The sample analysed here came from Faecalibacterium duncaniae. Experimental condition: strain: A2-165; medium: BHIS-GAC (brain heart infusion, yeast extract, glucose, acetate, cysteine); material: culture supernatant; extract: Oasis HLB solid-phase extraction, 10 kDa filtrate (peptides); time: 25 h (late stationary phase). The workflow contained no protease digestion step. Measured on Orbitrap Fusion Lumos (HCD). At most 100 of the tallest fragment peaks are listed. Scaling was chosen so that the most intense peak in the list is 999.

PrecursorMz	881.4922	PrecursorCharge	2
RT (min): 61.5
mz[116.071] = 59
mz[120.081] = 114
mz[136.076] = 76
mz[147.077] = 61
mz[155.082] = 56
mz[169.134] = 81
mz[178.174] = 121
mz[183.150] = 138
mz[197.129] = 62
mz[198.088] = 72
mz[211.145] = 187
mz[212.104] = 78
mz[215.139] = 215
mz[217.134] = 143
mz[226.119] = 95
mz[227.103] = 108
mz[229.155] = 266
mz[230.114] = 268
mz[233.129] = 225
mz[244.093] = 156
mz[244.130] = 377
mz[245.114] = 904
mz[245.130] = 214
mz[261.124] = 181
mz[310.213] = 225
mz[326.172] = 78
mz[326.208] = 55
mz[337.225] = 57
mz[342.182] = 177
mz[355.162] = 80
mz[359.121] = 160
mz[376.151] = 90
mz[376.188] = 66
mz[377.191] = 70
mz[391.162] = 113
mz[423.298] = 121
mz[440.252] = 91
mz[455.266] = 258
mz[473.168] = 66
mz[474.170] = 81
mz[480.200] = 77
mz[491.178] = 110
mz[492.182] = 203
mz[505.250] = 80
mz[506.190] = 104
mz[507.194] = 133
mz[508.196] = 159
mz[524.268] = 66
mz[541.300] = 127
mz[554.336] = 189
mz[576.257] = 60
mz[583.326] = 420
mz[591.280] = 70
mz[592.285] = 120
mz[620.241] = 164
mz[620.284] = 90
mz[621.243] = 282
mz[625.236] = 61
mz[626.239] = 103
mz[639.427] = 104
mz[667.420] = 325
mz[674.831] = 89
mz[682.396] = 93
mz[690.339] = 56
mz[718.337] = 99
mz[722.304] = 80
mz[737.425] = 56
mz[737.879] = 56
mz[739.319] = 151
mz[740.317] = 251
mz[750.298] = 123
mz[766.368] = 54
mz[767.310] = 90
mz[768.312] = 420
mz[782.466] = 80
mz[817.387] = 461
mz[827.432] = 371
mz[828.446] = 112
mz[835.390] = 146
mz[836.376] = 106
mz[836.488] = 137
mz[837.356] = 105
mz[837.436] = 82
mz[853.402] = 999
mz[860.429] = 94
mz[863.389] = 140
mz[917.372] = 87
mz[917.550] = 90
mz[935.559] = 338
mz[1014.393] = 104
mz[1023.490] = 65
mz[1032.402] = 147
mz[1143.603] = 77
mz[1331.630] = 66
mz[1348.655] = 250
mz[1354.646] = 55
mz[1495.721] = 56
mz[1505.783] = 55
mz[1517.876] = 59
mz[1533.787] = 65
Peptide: PLTQTPVVVPPFLQPE (90%)
Modified residues: none | Monoisotopic mass: 1760.9713 Da | Intensity explained: 19% | Backbone bonds with an ion: 7 of 15 | Source protein: Beta-casein (CSN2, P02666) | Residues: 91-106 | Measured neutral mass: 1760.970 Da | Residues whose order the peaks leave open: P1-L2, T3-Q4, P6-V7, P10-Q14, P15-E16
Interpreted peaks: 120.081 imm F | 183.150 a2 | 211.145 b2 | 227.103 y2-H2O | 245.114 y2 | 355.162 y3-H2O | 440.252 b4 | 524.268 b5-NH3 | 541.300 b5 | 737.425 b7 | 827.432 y7 | 836.488 b8 | 917.550 b9-H2O | 935.559 b9 | 1517.876 b14